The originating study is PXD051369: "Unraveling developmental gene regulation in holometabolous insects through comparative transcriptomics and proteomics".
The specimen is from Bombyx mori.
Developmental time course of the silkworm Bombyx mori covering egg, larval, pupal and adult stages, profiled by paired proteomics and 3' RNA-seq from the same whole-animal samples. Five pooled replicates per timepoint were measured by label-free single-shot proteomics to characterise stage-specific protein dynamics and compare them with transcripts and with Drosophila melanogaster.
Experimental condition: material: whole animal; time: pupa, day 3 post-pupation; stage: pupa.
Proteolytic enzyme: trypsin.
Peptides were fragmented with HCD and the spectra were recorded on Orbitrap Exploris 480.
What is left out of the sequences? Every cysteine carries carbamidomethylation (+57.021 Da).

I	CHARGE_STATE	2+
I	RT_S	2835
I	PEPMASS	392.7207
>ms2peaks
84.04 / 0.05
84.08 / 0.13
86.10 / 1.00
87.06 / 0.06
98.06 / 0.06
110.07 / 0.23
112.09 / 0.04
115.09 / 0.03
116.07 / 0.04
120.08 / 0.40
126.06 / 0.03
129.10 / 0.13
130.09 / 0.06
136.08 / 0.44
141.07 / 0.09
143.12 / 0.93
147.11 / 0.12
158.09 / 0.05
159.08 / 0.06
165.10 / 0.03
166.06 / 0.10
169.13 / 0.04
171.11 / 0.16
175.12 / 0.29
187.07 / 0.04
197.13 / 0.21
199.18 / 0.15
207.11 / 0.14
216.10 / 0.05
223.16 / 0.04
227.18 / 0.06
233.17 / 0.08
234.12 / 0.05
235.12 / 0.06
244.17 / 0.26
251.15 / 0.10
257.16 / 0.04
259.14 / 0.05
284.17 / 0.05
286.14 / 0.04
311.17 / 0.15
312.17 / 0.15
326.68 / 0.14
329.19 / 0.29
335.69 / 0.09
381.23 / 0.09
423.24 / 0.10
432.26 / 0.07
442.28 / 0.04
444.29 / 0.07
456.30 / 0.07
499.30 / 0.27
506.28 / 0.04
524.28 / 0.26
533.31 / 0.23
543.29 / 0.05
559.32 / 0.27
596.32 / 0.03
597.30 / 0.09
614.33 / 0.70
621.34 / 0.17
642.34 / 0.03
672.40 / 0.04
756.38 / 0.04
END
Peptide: GLDGLPGR
Estimated probability: 50%
Other contenders: GIDGLPGR, probability 50%
Observed mass: 783.427 Da
Peaks accounted for (first sequence): imm L/I 86.10 | imm R-NH3 112.09 | a2 143.12 | y1-NH3 158.09 | b2 171.11 | y1 175.12 | b3 286.14 | y3-NH3 312.17 | y3 329.19 | y4 442.28 | y5 499.30 | y6-H2O 596.32 | y6-NH3 597.30 | y6 614.33